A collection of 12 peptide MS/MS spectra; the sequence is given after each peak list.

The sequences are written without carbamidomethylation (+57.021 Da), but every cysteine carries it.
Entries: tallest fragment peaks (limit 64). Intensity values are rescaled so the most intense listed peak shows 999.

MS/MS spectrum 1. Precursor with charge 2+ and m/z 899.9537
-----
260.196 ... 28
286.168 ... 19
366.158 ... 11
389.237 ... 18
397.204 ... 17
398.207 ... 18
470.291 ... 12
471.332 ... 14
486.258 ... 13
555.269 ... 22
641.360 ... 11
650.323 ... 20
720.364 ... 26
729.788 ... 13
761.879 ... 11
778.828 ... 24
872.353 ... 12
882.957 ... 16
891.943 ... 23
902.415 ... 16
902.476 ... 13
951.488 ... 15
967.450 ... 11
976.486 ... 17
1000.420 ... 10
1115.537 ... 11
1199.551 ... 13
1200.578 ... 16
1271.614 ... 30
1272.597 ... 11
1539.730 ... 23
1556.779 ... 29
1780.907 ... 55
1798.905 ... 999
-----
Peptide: LETAIASHQQAMEELK
How sure: 90%
Also possible: -
Peak annotations: [(260.196, "y(2) +LK"), (389.237, "y(3) +E"), (720.364, "y(6) +AME"), (976.486, "y(8) +QQ"), (1200.578, "y(10) +SH"), (1271.614, "y(11) +A"), (1556.779, "y(14) +TAI"), (951.488, "b(9)"), (1539.730, "b(14)"), (397.204, "b(4)-H2O"), (1798.905, "parent")]

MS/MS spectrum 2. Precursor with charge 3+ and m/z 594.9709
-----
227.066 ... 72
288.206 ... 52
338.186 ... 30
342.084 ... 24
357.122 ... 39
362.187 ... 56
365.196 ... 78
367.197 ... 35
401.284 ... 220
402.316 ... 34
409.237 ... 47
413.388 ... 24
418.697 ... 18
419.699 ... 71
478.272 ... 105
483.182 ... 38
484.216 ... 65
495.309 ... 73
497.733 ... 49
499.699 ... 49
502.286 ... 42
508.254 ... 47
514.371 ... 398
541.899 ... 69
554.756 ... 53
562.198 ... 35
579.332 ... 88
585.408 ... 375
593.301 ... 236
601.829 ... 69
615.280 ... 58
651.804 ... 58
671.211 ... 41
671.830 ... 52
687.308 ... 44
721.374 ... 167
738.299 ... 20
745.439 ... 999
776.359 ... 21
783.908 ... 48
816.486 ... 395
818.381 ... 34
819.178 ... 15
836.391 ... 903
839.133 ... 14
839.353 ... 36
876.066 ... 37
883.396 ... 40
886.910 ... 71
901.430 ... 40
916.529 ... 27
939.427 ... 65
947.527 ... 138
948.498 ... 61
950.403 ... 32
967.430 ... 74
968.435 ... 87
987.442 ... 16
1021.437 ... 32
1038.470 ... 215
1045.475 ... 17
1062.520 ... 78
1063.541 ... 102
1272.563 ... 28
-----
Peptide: HNLIDQDMACAILIR
How sure: 99%
Also possible: -
Peak annotations: [(288.206, "y(2) +IR"), (401.284, "y(3) +L"), (514.371, "y(4) +I"), (585.408, "y(5) +A"), (745.439, "y(6) +C"), (816.486, "y(7) +A"), (947.527, "y(8) +M"), (365.196, "b(3) +HNL"), (478.272, "b(4) +I"), (593.301, "b(5) +D"), (721.374, "b(6) +Q"), (836.391, "b(7) +D"), (418.697, "b(7)++"), (967.430, "b(8) +M"), (484.216, "b(8)++"), (1038.470, "b(9) +A"), (818.381, "b(7)-H2O"), (950.403, "b(8)-NH3"), (1021.437, "b(9)-NH3"), (968.435, "b(8) 13C")]

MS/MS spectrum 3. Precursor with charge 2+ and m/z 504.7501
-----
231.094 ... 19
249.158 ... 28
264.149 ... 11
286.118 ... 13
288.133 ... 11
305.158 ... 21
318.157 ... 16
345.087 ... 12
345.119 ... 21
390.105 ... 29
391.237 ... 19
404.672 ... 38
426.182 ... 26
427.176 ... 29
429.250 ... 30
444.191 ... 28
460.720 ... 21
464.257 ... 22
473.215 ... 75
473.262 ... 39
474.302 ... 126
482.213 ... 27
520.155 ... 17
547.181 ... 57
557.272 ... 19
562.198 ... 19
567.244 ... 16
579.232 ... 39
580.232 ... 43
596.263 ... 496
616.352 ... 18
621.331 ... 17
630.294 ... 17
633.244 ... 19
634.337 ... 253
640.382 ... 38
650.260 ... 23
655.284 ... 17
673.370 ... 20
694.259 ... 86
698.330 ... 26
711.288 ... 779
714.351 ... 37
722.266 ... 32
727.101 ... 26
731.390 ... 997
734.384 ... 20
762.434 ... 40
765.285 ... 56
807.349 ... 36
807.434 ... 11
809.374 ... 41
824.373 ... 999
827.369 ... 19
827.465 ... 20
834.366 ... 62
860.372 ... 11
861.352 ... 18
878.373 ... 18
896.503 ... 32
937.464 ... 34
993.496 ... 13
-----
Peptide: ALLDNCFR
How sure: 99%
Also possible: -
Peak annotations: [(482.213, "y(3) +CFR"), (596.263, "y(4) +N"), (711.288, "y(5) +D"), (824.373, "y(6) +L"), (937.464, "y(7) +L"), (834.366, "b(7)"), (305.158, "y(2)-NH3"), (579.232, "y(4)-NH3"), (694.259, "y(5)-NH3"), (807.349, "y(6)-NH3"), (460.720, "y(7)-NH3++"), (390.105, "int. DNC")]

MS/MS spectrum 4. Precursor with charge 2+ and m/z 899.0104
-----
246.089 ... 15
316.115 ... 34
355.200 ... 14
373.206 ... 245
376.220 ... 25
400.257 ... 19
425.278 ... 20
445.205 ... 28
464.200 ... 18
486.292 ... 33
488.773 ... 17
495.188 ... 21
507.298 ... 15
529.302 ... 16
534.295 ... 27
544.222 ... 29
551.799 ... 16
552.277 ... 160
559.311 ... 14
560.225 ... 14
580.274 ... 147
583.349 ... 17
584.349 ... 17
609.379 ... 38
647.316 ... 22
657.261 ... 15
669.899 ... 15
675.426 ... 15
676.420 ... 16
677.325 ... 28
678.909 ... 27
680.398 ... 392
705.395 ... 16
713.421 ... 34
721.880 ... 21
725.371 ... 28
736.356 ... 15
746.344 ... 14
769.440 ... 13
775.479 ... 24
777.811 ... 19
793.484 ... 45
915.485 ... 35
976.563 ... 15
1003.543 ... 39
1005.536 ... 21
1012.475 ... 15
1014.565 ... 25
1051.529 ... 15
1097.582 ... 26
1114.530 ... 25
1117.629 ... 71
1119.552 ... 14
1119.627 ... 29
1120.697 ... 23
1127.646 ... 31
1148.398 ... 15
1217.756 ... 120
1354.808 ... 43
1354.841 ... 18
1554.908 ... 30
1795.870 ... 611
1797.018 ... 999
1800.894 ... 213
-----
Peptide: LEEAHPTLIIPPLPEK
How sure: 99%
Also possible: -
Peak annotations: [(373.206, "y(3) +PEK"), (486.292, "y(4) +L"), (583.349, "y(5) +P"), (680.398, "y(6) +P"), (793.484, "y(7) +I"), (1120.697, "y(10) +TLI"), (1217.756, "y(11) +P"), (609.379, "y(11)++"), (1354.808, "y(12) +H"), (713.421, "y(13)++ +A"), (1554.908, "y(14) +E"), (580.274, "b(5)"), (677.325, "b(6) +P"), (1117.629, "b(10)"), (559.311, "b(10)++"), (355.200, "y(3)-H2O"), (775.479, "y(7)-H2O"), (769.440, "y(14)-NH3++"), (552.277, "a(5)"), (1797.018, "parent"), (425.278, "int. PTLI"), (534.295, "int. PPLPE")]

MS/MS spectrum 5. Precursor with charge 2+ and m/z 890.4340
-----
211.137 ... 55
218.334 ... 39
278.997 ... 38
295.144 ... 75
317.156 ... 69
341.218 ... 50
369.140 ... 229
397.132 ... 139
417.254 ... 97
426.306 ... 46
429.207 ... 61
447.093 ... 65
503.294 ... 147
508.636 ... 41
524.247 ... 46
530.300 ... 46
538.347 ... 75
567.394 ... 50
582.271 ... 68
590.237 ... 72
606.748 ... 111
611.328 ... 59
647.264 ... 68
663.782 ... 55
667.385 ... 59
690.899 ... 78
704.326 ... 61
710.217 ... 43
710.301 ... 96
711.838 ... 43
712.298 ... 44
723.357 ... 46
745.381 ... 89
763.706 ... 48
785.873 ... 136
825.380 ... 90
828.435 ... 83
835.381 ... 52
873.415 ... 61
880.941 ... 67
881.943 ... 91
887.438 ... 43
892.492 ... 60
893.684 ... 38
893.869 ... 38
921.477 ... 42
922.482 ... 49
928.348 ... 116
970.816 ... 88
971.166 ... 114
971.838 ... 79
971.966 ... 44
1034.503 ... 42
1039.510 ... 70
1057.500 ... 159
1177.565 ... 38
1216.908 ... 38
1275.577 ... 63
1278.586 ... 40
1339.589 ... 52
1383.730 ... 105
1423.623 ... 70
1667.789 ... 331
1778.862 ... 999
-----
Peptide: IPFFMSTECEHLIR
How sure: 90%
Also possible: -
Peak annotations: [(538.347, "y(4)"), (667.385, "y(5) +E"), (1057.500, "y(8) +TEC"), (1275.577, "y(10) +MS"), (711.838, "y(11)++ +F"), (723.357, "b(6)"), (1039.510, "y(8)-H2O"), (825.380, "y(13)-NH3++")]

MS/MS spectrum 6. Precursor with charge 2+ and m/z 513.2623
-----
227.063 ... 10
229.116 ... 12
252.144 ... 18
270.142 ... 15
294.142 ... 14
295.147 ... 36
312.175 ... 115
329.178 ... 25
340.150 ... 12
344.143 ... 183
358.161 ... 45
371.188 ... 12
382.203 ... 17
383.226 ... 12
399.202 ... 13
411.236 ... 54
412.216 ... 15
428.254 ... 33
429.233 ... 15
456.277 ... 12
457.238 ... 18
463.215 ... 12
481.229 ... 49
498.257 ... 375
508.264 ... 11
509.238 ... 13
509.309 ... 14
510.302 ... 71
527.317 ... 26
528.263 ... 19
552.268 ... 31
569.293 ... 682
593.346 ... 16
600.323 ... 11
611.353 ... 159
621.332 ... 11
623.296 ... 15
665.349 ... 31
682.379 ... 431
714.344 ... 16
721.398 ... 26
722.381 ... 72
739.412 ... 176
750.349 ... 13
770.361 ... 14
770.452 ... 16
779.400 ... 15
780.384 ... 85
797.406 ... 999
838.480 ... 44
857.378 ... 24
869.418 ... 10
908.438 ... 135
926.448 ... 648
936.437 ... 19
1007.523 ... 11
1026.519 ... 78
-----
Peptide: VEDLAWHR
How sure: 99%
Also possible: -
Peak annotations: [(312.175, "y(2) +HR"), (498.257, "y(3) +W"), (569.293, "y(4) +A"), (682.379, "y(5) +L"), (797.406, "y(6) +D"), (399.202, "y(6)++"), (926.448, "y(7) +E"), (229.116, "b(2) +VE"), (344.143, "b(3) +D"), (457.238, "b(4) +L"), (528.263, "b(5) +A"), (714.344, "b(6) +W"), (295.147, "y(2)-NH3"), (481.229, "y(3)-NH3"), (552.268, "y(4)-NH3"), (665.349, "y(5)-NH3"), (779.400, "y(6)-H2O"), (780.384, "y(6)-NH3"), (908.438, "y(7)-H2O"), (429.233, "a(4)"), (340.150, "int. EDL-H2O"), (358.161, "int. EDL"), (508.264, "int. LAWH")]

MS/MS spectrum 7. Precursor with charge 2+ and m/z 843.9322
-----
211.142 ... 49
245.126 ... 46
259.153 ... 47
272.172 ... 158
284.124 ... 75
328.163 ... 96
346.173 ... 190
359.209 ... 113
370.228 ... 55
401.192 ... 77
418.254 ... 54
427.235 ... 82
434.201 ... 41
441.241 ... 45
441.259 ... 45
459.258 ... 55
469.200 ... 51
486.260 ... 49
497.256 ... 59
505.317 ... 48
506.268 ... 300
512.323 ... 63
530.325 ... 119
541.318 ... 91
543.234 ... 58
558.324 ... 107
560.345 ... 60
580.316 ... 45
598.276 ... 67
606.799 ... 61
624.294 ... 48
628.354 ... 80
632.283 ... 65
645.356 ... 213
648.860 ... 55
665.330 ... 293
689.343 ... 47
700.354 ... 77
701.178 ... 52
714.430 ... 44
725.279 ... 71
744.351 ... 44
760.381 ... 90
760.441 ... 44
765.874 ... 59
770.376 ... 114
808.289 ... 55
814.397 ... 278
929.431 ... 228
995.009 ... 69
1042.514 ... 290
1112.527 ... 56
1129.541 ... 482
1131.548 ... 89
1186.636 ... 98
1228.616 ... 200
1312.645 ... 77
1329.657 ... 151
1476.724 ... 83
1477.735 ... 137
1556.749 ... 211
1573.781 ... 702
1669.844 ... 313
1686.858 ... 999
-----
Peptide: IPFTVSLDNGHSFPR
How sure: 99%
Also possible: -
Peak annotations: [(272.172, "y(2) +PR"), (506.268, "y(4) +SF"), (700.354, "y(6) +GH"), (814.397, "y(7) +N"), (929.431, "y(8) +D"), (1042.514, "y(9) +L"), (1129.541, "y(10) +S"), (1228.616, "y(11) +V"), (1329.657, "y(12) +T"), (665.330, "y(12)++"), (1476.724, "y(13) +F"), (1573.781, "y(14) +P"), (211.142, "b(2) +IP"), (459.258, "b(4) +FT"), (558.324, "b(5) +V"), (645.356, "b(6) +S"), (1112.527, "y(10)-NH3"), (1312.645, "y(12)-NH3"), (1556.749, "y(14)-NH3"), (1686.858, "parent"), (1477.735, "y(13) 13C")]

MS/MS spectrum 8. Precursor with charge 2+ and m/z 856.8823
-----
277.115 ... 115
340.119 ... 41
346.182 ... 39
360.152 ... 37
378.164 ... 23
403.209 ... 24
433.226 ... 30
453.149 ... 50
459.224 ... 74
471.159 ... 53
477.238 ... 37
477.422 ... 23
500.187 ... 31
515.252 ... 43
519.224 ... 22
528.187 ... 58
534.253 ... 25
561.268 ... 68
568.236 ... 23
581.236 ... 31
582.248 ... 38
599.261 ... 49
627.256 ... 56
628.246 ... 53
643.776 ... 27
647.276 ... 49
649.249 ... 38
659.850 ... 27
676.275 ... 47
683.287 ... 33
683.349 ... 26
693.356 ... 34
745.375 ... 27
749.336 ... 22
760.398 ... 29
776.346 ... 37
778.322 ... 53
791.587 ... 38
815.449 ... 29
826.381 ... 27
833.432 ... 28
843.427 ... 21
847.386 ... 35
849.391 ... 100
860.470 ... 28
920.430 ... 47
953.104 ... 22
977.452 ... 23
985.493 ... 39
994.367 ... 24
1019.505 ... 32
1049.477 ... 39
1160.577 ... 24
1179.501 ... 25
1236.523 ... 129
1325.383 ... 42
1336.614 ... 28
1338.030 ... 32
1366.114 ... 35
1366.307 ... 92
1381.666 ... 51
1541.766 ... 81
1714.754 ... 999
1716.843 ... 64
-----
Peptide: FETVGMEAATDEGMPK
How sure: 90%
Also possible: -
Peak annotations: [(561.268, "y(5)"), (1179.501, "y(11)"), (1236.523, "y(12) +G"), (277.115, "b(2) +FE"), (378.164, "b(3) +T"), (477.238, "b(4) +V"), (534.253, "b(5) +G"), (360.152, "b(3)-H2O"), (459.224, "b(4)-H2O"), (647.276, "b(6)-H2O")]

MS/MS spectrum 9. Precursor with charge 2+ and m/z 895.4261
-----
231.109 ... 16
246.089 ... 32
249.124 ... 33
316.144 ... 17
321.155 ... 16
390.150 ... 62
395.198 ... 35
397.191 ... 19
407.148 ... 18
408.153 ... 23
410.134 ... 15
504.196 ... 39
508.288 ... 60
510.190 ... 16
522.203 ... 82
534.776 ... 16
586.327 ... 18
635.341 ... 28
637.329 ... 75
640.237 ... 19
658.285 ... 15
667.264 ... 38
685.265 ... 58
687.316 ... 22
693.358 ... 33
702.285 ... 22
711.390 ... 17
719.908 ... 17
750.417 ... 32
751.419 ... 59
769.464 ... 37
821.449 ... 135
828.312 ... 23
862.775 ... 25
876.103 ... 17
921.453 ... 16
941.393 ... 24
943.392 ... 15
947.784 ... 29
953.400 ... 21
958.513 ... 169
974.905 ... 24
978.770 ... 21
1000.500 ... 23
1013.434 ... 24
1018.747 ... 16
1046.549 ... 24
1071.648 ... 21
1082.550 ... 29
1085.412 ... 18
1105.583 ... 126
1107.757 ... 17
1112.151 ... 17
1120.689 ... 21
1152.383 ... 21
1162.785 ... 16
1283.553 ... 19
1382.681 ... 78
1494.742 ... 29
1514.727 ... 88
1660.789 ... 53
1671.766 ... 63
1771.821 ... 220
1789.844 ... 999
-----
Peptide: EFMNYFHALEIGYR
How sure: 99%
Also possible: -
Peak annotations: [(395.198, "y(3) +GYR"), (508.288, "y(4) +I"), (637.329, "y(5) +E"), (750.417, "y(6) +L"), (821.449, "y(7) +A"), (958.513, "y(8) +H"), (1105.583, "y(9) +F"), (1382.681, "y(11) +NY"), (1660.789, "y(13) +FM"), (408.153, "b(3) +EFM"), (522.203, "b(4) +N"), (685.265, "b(5) +Y"), (321.155, "y(2)-NH3"), (390.150, "b(3)-H2O"), (504.196, "b(4)-H2O"), (667.264, "b(5)-H2O"), (249.124, "a(2)"), (1789.844, "parent")]

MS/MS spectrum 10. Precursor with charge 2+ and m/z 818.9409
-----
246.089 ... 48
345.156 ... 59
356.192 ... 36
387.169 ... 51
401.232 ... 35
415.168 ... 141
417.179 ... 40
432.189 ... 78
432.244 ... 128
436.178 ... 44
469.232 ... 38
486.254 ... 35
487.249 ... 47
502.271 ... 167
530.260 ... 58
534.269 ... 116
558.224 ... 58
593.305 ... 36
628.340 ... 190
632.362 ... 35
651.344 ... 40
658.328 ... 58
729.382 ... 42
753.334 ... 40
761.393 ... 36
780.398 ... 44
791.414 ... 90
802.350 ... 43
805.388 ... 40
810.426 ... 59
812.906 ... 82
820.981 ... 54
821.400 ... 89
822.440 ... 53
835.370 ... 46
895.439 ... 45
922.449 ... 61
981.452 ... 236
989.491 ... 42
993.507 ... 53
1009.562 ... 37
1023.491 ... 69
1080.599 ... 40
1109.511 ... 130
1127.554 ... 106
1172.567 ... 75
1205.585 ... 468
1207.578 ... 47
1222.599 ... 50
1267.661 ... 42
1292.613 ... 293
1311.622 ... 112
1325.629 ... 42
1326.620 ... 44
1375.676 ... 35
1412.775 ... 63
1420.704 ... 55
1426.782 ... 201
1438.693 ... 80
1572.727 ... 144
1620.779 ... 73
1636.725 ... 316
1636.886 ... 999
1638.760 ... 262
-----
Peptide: KLEDAATYLSLPSTK
How sure: 90%
Also possible: -
Peak annotations: [(432.244, "y(4)"), (632.362, "y(6) +SL"), (1009.562, "y(9) +TYL"), (1080.599, "y(10) +A"), (486.254, "b(4)"), (628.340, "b(6) +AA"), (729.382, "b(7) +T"), (469.232, "b(4)-NH3"), (356.192, "b(7)-H2O++"), (810.426, "parent-NH3++"), (1636.886, "parent")]

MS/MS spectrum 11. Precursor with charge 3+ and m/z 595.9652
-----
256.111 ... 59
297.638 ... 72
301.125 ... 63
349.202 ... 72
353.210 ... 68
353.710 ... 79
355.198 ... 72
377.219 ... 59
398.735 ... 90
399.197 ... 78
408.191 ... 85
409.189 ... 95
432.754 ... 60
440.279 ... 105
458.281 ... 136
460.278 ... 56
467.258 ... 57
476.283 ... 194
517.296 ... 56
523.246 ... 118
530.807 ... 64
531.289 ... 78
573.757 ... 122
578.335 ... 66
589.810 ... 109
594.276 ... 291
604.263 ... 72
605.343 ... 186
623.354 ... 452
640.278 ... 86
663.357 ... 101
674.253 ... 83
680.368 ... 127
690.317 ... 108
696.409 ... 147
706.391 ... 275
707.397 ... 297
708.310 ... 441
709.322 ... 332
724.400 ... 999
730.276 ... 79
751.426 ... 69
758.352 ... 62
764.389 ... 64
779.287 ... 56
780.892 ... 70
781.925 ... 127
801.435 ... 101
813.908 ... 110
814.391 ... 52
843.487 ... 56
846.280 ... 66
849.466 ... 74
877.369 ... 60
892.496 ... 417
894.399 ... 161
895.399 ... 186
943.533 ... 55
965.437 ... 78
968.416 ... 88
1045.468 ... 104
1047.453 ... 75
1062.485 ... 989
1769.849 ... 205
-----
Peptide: KLFSFTPAWNWTCK
How sure: 99%
Also possible: -
Peak annotations: [(408.191, "y(3) +TCK"), (594.276, "y(4) +W"), (297.638, "y(4)++"), (708.310, "y(5) +N"), (894.399, "y(6) +W"), (965.437, "y(7) +A"), (1062.485, "y(8) +P"), (476.283, "b(4)"), (623.354, "b(5) +F"), (724.400, "b(6) +T"), (892.496, "b(8) +PA"), (877.369, "y(6)-NH3"), (1045.468, "y(8)-NH3"), (573.757, "y(9)-NH3++"), (690.317, "y(11)-H2O++"), (458.281, "b(4)-H2O"), (605.343, "b(5)-H2O"), (706.391, "b(6)-H2O"), (696.409, "a(6)")]

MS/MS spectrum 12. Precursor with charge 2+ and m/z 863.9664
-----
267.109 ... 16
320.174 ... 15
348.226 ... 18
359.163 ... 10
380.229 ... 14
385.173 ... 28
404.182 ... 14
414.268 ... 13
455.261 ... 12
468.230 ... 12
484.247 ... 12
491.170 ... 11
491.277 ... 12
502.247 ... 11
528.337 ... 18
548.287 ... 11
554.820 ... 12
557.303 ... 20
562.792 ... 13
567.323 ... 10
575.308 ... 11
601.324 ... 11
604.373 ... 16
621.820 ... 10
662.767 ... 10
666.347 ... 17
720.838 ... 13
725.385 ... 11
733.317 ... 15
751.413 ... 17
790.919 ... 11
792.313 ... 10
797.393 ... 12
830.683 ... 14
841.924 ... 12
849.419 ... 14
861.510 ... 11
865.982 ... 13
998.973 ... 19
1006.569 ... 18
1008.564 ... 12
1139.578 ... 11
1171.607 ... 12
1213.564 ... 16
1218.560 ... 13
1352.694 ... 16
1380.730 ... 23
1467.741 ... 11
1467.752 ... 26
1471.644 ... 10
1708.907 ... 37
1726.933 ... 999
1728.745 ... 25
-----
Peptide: RYVHYFSGLLSGSIK
How sure: 90%
Also possible: -
Peak annotations: [(491.277, "y(5)"), (604.373, "y(6) +L"), (861.510, "y(9) +SGL"), (1008.564, "y(10) +F"), (320.174, "b(2) +RY"), (1380.730, "b(12)"), (1467.741, "b(13) +S"), (790.919, "b(14)++ +I"), (849.419, "b(6)-NH3"), (468.230, "b(7)-H2O++"), (725.385, "b(13)-H2O++"), (1726.933, "parent")]

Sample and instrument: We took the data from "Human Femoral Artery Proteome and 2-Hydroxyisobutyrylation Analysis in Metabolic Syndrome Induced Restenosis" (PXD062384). This sample is of Homo sapiens origin. The digest was prepared with trypsin. Data acquired on timsTOF Pro. Note that fragments of known charge are reported as if singly charged.